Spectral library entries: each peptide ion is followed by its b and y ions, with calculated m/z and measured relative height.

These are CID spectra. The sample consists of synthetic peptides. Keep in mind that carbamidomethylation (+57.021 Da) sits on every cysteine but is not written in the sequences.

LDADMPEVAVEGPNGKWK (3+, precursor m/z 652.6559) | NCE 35
229.118 <7> b2
231.147 <1> y3(2+)
300.155 <2> b3
333.192 <1> y2
365.206 <1> y6(2+)
393.716 <1> y7(2+)
415.182 <3> b4
458.238 <1> y8(2+)
461.287 <1> y3
507.772 <1> y9(2+)
518.309 <1> y4
543.291 <3> y10(2+)
546.223 <5> b5
592.825 <1> y11(2+)
632.352 <1> y5
643.276 <6> b6
657.346 <1> y12(2+)
705.872 <51> y13(2+)
729.404 <1> y6
771.393 <28> y14(2+)
772.318 <4> b7
786.426 <2> y7
828.906 <26> y15(2+)
864.425 <100> y16(2+)
871.387 <1> b8
905.427 <2> b17(2+)
915.468 <1> y8
942.424 <1> b9
1014.537 <1> y9
1041.492 <1> b10
1085.574 <1> y10
1170.535 <1> b11
1184.642 <1> y11
1227.556 <1> b12
1324.609 <1> b13

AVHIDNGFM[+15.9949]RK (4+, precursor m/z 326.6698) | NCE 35
101.743 <1> y2(3+)
147.113 <2> y1
150.755 <1> y3(3+)
152.111 <1> y2(2+)
154.589 <1> b3(2+)
171.113 <2> b2
199.777 <1> y4(3+)
211.132 <1> b4(2+)
225.628 <1> y3(2+)
256.799 <1> y6(3+)
268.645 <5> b5(2+)
295.141 <1> y7(3+)
299.163 <3> y4(2+)
303.214 <2> y2
308.172 <8> b3
327.673 <1> y5(2+)
332.836 <1> y8(3+)
354.177 <1> b7(2+)
378.522 <44> y9(3+)
384.695 <17> y6(2+)
411.545 <100> y10(3+)
421.256 <1> b4
427.711 <1> b8(2+)
442.208 <7> y7(2+)
450.249 <5> y3
498.750 <8> y8(2+)
501.229 <1> b9(2+)
536.283 <1> b5
567.280 <1> y9(2+)
579.280 <1> b10(2+)
597.318 <1> y4
650.326 <1> b6
654.339 <1> y5
707.347 <1> b7

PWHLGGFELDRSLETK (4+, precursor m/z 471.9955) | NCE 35
147.113 <4> y1
189.105 <1> y3(2+)
211.103 <6> b3(2+)
245.145 <2> y6(3+)
248.160 <38> y2
267.645 <6> b4(2+)
283.487 <1> y7(3+)
284.139 <7> b2
289.163 <1> y5(2+)
296.156 <9> b5(2+)
321.182 <1> y8(3+)
324.666 <3> b6(2+)
364.196 <6> y9(3+)
367.214 <13> y6(2+)
377.203 <2> y3
398.200 <9> b7(2+)
413.219 <11> y10(3+)
421.198 <38> b3
424.727 <7> y7(2+)
432.226 <3> y11(3+)
436.888 <10> b11(3+)
451.233 <20> y12(3+)
462.722 <79> b8(2+)
465.898 <44> b12(3+)
481.269 <11> y8(2+)
488.928 <17> y13(3+)
490.287 <3> y4
503.593 <11> b13(3+)
519.264 <6> b9(2+)
534.282 <9> b4
534.614 <9> y14(3+)
545.791 <15> y9(2+)
546.607 <100> b14(3+)
576.777 <14> b10(2+)
577.319 <9> y5
580.290 <7> b15(3+)
591.304 <30> b5
596.641 <97> y15(3+)
619.325 <19> y10(2+)
647.836 <25> y11(2+)
648.325 <33> b6
654.828 <1> b11(2+)
676.346 <75> y12(2+)
698.344 <18> b12(2+)
732.888 <19> y13(2+)
733.420 <10> y6
754.886 <27> b13(2+)
795.394 <5> b7
801.418 <2> y14(2+)
819.407 <10> b14(2+)
848.447 <1> y7
894.457 <1> y15(2+)
924.436 <2> b8
961.531 <1> y8

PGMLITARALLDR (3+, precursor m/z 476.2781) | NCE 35
155.081 <7> b2
175.119 <7> y1
286.122 <12> b3
290.146 <1> y2
294.179 <1> y5(2+)
372.230 <3> y6(2+)
399.206 <8> b4
403.230 <2> y3
407.748 <4> y7(2+)
420.742 <3> b8(2+)
456.260 <2> b9(2+)
458.272 <14> y8(2+)
512.290 <4> b5
514.814 <38> y9(2+)
569.344 <1> b11(2+)
571.356 <45> y10(2+)
587.351 <3> y5
613.338 <1> b6
626.858 <14> b12(2+)
636.876 <50> y11(2+)
665.387 <100> y12(2+)
684.375 <1> b7
743.452 <1> y6
814.489 <1> y7
840.476 <1> b8
911.513 <1> b9
915.537 <1> y8
1024.597 <1> b10
1137.681 <1> b11

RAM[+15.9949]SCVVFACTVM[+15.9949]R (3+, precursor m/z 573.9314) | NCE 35
175.119 <7> y1
188.094 <1> b3(2+)
211.115 <1> y3(2+)
228.146 <3> b2
311.625 <4> b5(2+)
322.154 <14> y2
341.654 <11> y5(2+)
361.160 <20> b6(2+)
375.181 <4> b3
377.173 <13> y6(2+)
410.694 <41> b7(2+)
421.223 <16> y3
450.707 <55> y7(2+)
462.213 <3> b4
484.228 <63> b8(2+)
500.241 <25> y8(2+)
519.747 <100> b9(2+)
522.270 <25> y4
599.762 <17> b10(2+)
622.244 <8> b5
650.286 <17> b11(2+)
673.307 <4> y11(2+)
682.301 <59> y5
699.820 <6> b12(2+)
721.312 <44> b6
753.338 <38> y6
773.338 <39> b13(2+)
782.343 <2> y13(2+)
820.380 <44> b7
900.407 <55> y7
967.449 <8> b8
999.475 <7> y8
1038.486 <4> b9
1098.543 <1> y9
1198.517 <1> b10

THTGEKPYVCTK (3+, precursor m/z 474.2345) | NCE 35
147.113 <2> y1
199.095 <1> b4(2+)
239.114 <33> b2
248.160 <1> y2
254.133 <1> y4(2+)
327.664 <2> b6(2+)
340.162 <5> b3
376.190 <2> b7(2+)
384.191 <45> y6(2+)
397.183 <2> b4
408.191 <5> y3
448.239 <25> y7(2+)
507.256 <8> b9(2+)
507.260 <8> y4
512.760 <1> y8(2+)
526.226 <7> b5
541.271 <37> y9(2+)
587.271 <2> b10(2+)
591.795 <100> y10(2+)
637.795 <9> b11(2+)
654.321 <8> b6
660.324 <2> y11(2+)
670.323 <7> y5
751.373 <1> b7
767.376 <23> y6
895.471 <1> y7
914.437 <1> b8
1013.505 <1> b9
1024.513 <1> y8
1081.535 <1> y9

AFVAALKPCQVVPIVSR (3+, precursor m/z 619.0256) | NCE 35
175.119 <1> y1
181.113 <1> y3(2+)
219.113 <10> b2
262.151 <2> y2
286.182 <9> y5(2+)
318.181 <13> b3
335.716 <5> y6(2+)
361.219 <4> y3
385.250 <1> y7(2+)
389.218 <9> b4
460.255 <14> b5
474.303 <2> y4
529.295 <5> y9(2+)
543.792 <12> b10(2+)
571.356 <87> y5
573.340 <26> b6
577.821 <15> y10(2+)
593.326 <61> b11(2+)
641.869 <36> y11(2+)
642.860 <56> b12(2+)
670.425 <18> y6
691.387 <2> b13(2+)
698.411 <47> y12(2+)
701.434 <3> b7
733.929 <55> y13(2+)
769.448 <100> y14(2+)
769.493 <100> y7
797.463 <3> b15(2+)
798.487 <1> b8
818.982 <59> y15(2+)
892.516 <1> y16(2+)
897.552 <2> y8
958.518 <1> b9
1057.582 <4> y9
1086.576 <2> b10
1154.635 <1> y10
1185.645 <4> b11
1284.713 <4> b12

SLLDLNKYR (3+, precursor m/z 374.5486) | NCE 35
169.595 <1> y2(2+)
175.119 <5> y1
201.123 <100> b2
233.642 <2> y3(2+)
290.664 <2> y4(2+)
314.207 <5> b3
338.182 <5> y2
347.206 <33> y5(2+)
429.234 <4> b4
466.277 <2> y3
474.263 <1> b8(2+)
517.803 <21> y8(2+)
542.318 <1> b5
580.320 <1> y4
656.361 <1> b6
693.404 <2> y5
784.456 <1> b7
808.431 <1> y6
921.515 <1> y7

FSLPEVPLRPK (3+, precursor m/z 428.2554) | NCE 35
147.113 <1> y1
235.108 <9> b2
244.166 <1> y2
257.179 <1> y4(2+)
305.705 <24> y5(2+)
348.192 <2> b3
355.240 <17> y6(2+)
400.267 <1> y3
419.761 <1> y7(2+)
445.245 <1> b4
468.287 <100> y8(2+)
513.351 <1> y4
520.300 <1> b9(2+)
524.829 <72> y9(2+)
568.345 <36> y10(2+)
568.827 <36> b10(2+)
574.287 <12> b5
610.404 <15> y5
673.356 <2> b6
709.472 <1> y6
838.515 <1> y7
935.567 <1> y8

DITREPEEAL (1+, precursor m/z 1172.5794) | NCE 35
330.166 <1> b3
332.182 <1> y3
461.224 <1> y4
486.267 <8> b4
558.277 <7> y5
615.310 <14> b5
687.320 <1> y6
712.362 <1> b6
841.405 <26> b7
843.421 <4> y7
944.468 <14> y8
970.448 <44> b8
1041.485 <12> b9
1057.552 <100> y9

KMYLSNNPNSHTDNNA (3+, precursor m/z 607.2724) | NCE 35
204.098 <1> y2
212.107 <1> b3(2+)
260.143 <1> b2
312.165 <1> b5(2+)
318.141 <1> y3
336.141 <1> y6(2+)
369.186 <1> b6(2+)
379.657 <1> y7(2+)
423.206 <1> b3
426.208 <10> b7(2+)
433.168 <1> y4
474.734 <1> b8(2+)
485.205 <8> y9(2+)
531.755 <3> b9(2+)
534.215 <4> y5
536.290 <4> b4
542.226 <2> y10(2+)
575.271 <4> b10(2+)
623.322 <1> b5
642.764 <1> y12(2+)
643.801 <2> b11(2+)
671.274 <1> y6
694.325 <1> b12(2+)
699.306 <1> y13(2+)
737.365 <3> b6
751.838 <13> b13(2+)
758.306 <1> y7
780.837 <1> y14(2+)
808.860 <24> b14(2+)
846.358 <4> y15(2+)
851.408 <10> b7
865.881 <100> b15(2+)
872.349 <1> y8
948.461 <1> b8
969.402 <2> y9
1062.504 <1> b9
1083.445 <1> y10
1149.536 <1> b10
1284.520 <1> y12
1286.595 <1> b11

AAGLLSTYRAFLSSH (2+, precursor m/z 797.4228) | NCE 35
243.109 <14> y2
313.187 <10> b4
330.141 <28> y3
409.219 <2> y7(2+)
426.271 <10> b5
443.225 <20> y4
467.261 <2> b9(2+)
513.303 <60> b6
541.275 <5> y9(2+)
576.314 <5> b11(2+)
584.791 <11> y10(2+)
590.293 <20> y5
614.351 <5> b7
641.333 <30> y11(2+)
661.330 <37> y6
676.372 <7> b13(2+)
697.875 <15> y12(2+)
719.888 <10> b14(2+)
726.386 <49> y13(2+)
777.414 <9> b8
817.432 <20> y7
933.515 <32> b9
980.495 <25> y8
1004.552 <23> b10
1081.542 <35> y9
1151.621 <60> b11
1168.575 <77> y10
1264.705 <97> b12
1281.659 <31> y11
1351.737 <48> b13
1394.743 <2> y12
1438.769 <100> b14
1451.764 <1> y13